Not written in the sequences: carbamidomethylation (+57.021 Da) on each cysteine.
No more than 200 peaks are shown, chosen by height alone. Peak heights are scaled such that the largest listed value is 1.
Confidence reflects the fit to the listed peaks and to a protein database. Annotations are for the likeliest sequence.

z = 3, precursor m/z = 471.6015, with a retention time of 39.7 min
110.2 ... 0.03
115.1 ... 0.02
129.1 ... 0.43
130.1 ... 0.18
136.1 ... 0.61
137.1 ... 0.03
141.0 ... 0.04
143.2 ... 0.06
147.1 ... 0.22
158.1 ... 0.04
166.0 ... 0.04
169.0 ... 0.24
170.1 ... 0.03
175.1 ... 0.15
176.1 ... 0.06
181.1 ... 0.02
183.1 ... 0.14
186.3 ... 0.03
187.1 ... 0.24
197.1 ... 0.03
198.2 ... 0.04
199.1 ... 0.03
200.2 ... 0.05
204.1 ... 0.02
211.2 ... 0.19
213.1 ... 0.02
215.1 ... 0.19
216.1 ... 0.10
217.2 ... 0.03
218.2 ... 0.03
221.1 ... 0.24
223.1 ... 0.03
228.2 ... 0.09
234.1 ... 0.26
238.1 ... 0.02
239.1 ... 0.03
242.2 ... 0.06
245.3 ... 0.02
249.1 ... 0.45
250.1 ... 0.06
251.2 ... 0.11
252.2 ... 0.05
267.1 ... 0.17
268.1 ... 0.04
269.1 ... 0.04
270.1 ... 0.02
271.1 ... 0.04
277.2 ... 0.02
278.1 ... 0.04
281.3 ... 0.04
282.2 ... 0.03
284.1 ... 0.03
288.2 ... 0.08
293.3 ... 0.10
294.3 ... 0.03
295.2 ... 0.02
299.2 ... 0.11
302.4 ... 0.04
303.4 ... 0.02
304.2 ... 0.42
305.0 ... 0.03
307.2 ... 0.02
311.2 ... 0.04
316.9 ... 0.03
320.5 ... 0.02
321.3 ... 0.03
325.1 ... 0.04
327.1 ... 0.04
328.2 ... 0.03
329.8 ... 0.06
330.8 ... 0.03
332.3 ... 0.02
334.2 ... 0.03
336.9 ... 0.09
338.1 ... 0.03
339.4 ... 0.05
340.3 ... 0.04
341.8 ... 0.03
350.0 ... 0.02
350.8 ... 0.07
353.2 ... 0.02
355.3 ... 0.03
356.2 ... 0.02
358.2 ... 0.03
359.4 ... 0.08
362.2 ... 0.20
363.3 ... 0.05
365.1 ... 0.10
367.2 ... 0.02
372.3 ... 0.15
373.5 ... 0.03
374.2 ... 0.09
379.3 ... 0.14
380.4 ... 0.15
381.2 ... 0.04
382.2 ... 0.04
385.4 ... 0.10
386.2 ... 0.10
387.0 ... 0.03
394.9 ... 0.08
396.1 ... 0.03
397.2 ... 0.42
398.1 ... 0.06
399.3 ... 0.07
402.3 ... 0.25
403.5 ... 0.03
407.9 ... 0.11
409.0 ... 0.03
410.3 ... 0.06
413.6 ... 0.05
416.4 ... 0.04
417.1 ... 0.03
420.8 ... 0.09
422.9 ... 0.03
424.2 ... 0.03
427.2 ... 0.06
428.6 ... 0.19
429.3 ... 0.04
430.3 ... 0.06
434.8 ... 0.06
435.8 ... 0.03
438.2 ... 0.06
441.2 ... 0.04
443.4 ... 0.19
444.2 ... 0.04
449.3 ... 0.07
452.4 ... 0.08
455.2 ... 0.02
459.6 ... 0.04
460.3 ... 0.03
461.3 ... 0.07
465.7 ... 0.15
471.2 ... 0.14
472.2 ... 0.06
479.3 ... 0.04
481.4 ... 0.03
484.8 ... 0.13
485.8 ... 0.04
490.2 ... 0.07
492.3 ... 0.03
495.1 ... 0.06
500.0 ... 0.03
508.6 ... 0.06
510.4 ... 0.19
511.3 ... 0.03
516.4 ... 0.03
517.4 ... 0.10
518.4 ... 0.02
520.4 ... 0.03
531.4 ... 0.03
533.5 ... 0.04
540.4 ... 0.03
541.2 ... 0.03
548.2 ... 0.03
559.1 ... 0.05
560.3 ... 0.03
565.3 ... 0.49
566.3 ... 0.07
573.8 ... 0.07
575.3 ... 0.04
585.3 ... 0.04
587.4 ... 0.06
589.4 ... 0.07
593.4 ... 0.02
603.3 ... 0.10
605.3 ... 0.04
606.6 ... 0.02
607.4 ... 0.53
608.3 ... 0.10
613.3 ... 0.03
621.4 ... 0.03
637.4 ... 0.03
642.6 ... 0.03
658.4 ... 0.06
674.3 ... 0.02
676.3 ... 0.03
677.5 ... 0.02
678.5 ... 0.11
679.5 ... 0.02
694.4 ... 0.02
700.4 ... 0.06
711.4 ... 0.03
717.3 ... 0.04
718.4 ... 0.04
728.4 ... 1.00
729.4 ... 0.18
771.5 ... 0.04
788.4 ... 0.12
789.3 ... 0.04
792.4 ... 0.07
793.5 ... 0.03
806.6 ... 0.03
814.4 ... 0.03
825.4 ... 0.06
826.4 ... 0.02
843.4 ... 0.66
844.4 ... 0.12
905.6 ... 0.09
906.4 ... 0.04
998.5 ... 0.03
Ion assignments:
ion	m/z
y1	147.1
y2	234.1
y3	397.2
y4	510.4
y5	607.4
y5 2+	304.2
y6	678.5
y7	792.4
y8	905.6
y9 2+	517.4
b2	267.1
b5	621.4
b7	806.6
b8 2+	452.4
y1-H2O	129.1
b2-H2O	249.1
b3-H2O	362.2
b5-H2O	603.3
b7-H2O 2+	394.9
b8-H2O 2+	443.4
precursor-H2O 3+	465.7
imm. Y	136.1
b3-H2O isotope	363.3
y3 isotope	398.1
y4 isotope	511.3
y5 isotope	608.3
y6 isotope	679.5
y7 isotope	793.5
y8 isotope	906.4
Ranked matches:
* EHLKLNAPIYSK 99%
Modifications: none; Precursor error: +0.2 ppm; Explained intensity: 31%; Bond coverage: 10 of 11; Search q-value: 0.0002; Protein: S-adenosylmethionine synthase (metK, A0ABU5LQD6); Residues: 356-367; Measured neutral mass: 1411.783 Da

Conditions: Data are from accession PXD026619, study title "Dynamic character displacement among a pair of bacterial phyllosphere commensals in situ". The study covers Rhizobium sp. Leaf68 and Sphingomonas sp. Leaf257. Digestion enzyme: trypsin. Instrument: Orbitrap Fusion (fragmentation by HCD). Expect fragment mass errors of up to 0.5 m/z.